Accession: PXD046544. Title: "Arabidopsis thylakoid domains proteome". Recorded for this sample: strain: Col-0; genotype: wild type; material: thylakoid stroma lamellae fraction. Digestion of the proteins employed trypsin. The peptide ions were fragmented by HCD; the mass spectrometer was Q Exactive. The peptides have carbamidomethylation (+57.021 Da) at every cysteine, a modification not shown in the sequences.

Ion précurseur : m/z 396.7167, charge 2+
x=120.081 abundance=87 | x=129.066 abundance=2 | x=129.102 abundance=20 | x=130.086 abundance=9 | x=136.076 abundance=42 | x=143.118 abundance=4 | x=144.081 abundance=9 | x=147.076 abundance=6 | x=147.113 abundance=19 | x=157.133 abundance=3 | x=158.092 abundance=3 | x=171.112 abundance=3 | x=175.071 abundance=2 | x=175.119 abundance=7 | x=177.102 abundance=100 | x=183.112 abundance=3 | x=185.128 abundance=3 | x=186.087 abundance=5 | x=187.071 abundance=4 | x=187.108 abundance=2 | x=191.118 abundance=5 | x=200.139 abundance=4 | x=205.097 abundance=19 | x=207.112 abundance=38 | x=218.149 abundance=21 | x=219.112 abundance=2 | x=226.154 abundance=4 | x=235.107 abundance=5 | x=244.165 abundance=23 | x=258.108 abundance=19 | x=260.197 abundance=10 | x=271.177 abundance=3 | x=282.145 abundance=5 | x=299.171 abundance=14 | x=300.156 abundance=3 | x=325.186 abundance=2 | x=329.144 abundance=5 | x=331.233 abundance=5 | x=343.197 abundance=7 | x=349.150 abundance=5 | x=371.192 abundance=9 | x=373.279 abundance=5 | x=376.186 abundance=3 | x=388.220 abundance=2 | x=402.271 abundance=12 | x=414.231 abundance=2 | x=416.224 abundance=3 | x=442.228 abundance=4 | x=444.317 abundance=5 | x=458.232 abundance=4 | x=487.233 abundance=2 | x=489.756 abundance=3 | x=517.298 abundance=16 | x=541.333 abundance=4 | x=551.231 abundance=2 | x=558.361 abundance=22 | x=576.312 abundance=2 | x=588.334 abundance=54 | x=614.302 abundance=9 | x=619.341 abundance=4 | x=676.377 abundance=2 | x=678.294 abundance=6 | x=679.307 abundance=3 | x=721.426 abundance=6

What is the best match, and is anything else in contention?
GFADAIAK
Reliability: very high

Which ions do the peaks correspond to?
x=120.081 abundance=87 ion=immonium F | x=129.066 abundance=2 ion=? | x=129.102 abundance=20 ion=y1-H2O | x=130.086 abundance=9 ion=y1-NH3 | x=136.076 abundance=42 ion=? | x=143.118 abundance=4 ion=? | x=144.081 abundance=9 ion=? | x=147.076 abundance=6 ion=? | x=147.113 abundance=19 ion=y1 | x=157.133 abundance=3 ion=int(AI-CO) | x=158.092 abundance=3 ion=? | x=171.112 abundance=3 ion=? | x=175.071 abundance=2 ion=? | x=175.119 abundance=7 ion=? | x=177.102 abundance=100 ion=a2 | x=183.112 abundance=3 ion=? | x=185.128 abundance=3 ion=int(AI) | x=186.087 abundance=5 ion=? | x=187.071 abundance=4 ion=int(AD) | x=187.108 abundance=2 ion=? | x=191.118 abundance=5 ion=int(FA-CO) | x=200.139 abundance=4 ion=y2-H2O | x=205.097 abundance=19 ion=b2 | x=207.112 abundance=38 ion=? | x=218.149 abundance=21 ion=y2 | x=219.112 abundance=2 ion=int(FA) | x=226.154 abundance=4 ion=? | x=235.107 abundance=5 ion=? | x=244.165 abundance=23 ion=? | x=258.108 abundance=19 ion=int(ADA) | x=260.197 abundance=10 ion=? | x=271.177 abundance=3 ion=? | x=282.145 abundance=5 ion=? | x=299.171 abundance=14 ion=? | x=300.156 abundance=3 ion=int(DAI) | x=325.186 abundance=2 ion=? | x=329.144 abundance=5 ion=? | x=331.233 abundance=5 ion=y3 | x=343.197 abundance=7 ion=? | x=349.150 abundance=5 ion=? | x=371.192 abundance=9 ion=int(ADAI) | x=373.279 abundance=5 ion=? | x=376.186 abundance=3 ion=? | x=388.220 abundance=2 ion=? | x=402.271 abundance=12 ion=y4 | x=414.231 abundance=2 ion=? | x=416.224 abundance=3 ion=? | x=442.228 abundance=4 ion=? | x=444.317 abundance=5 ion=? | x=458.232 abundance=4 ion=? | x=487.233 abundance=2 ion=? | x=489.756 abundance=3 ion=? | x=517.298 abundance=16 ion=y5 | x=541.333 abundance=4 ion=? | x=551.231 abundance=2 ion=? | x=558.361 abundance=22 ion=? | x=576.312 abundance=2 ion=? | x=588.334 abundance=54 ion=y6 | x=614.302 abundance=9 ion=? | x=619.341 abundance=4 ion=? | x=676.377 abundance=2 ion=? | x=678.294 abundance=6 ion=? | x=679.307 abundance=3 ion=? | x=721.426 abundance=6 ion=?